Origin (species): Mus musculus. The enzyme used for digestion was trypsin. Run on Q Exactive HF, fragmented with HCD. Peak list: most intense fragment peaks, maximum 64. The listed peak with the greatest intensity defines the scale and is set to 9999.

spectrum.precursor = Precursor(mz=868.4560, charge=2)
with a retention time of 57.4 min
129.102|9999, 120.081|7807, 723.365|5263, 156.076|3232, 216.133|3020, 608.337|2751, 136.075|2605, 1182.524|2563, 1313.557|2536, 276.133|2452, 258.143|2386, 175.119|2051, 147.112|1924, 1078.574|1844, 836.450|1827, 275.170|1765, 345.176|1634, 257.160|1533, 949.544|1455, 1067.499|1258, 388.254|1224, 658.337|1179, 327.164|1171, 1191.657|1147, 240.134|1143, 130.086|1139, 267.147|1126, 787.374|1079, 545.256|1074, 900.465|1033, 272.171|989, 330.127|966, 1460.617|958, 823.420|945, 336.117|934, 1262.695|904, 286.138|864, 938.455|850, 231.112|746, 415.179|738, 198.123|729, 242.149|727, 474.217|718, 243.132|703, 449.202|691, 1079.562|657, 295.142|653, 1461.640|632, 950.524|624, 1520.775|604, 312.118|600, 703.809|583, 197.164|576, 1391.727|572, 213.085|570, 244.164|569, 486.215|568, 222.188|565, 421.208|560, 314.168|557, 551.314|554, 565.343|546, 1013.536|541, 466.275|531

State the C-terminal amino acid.
It is lysine (K).

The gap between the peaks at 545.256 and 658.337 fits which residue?
Gap 113.081: leucine or isoleucine (L/I), residue mass 113.084.

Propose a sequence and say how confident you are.
SKEEALELIN(deam)GYIQK
How sure: 99%

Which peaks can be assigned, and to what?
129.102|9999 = y1-H2O, 120.081|7807 = unassigned, 723.365|5263 = y6, 156.076|3232 = unassigned, 216.133|3020 = b2, 608.337|2751 = y5, 136.075|2605 = imm Y, 1182.524|2563 = unassigned, 1313.557|2536 = unassigned, 276.133|2452 = unassigned, 258.143|2386 = y2-NH3, 175.119|2051 = unassigned, 147.112|1924 = y1, 1078.574|1844 = y9, 836.450|1827 = y7, 275.170|1765 = y2, 345.176|1634 = b3, 257.160|1533 = y2-H2O, 949.544|1455 = unassigned, 1067.499|1258 = unassigned, 388.254|1224 = y3, 658.337|1179 = b6, 327.164|1171 = b3-H2O, 1191.657|1147 = y10, 240.134|1143 = unassigned, 130.086|1139 = y1-NH3, 267.147|1126 = unassigned, 787.374|1079 = b7, 545.256|1074 = b5, 900.465|1033 = b8, 272.171|989 = unassigned, 330.127|966 = EEA internal, 1460.617|958 = unassigned, 823.420|945 = unassigned, 336.117|934 = N(deam)GY internal, 1262.695|904 = y11, 286.138|864 = IN(deam)G internal, 938.455|850 = unassigned, 231.112|746 = unassigned, 415.179|738 = unassigned, 198.123|729 = b2-H2O, 242.149|727 = IQ internal, 474.217|718 = b4, 243.132|703 = LE internal, 449.202|691 = IN(deam)GY internal, 1079.562|657 = unassigned, 295.142|653 = unassigned, 1461.640|632 = unassigned, 950.524|624 = unassigned, 1520.775|604 = y13, 312.118|600 = EEA-H2O internal, 703.809|583 = unassigned, 197.164|576 = unassigned, 1391.727|572 = y12, 213.085|570 = unassigned, 244.164|569 = unassigned, 486.215|568 = unassigned, 222.188|565 = unassigned, 421.208|560 = unassigned, 314.168|557 = EAL internal, 551.314|554 = y4, 565.343|546 = unassigned, 1013.536|541 = unassigned, 466.275|531 = unassigned

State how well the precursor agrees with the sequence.
By calculation the m/z is 868.4593, which means an error of -3.8 ppm.

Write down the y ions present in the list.
y1, y2, y3, y4, y5, y6, y7, y9, y10, y11, y12 and y13.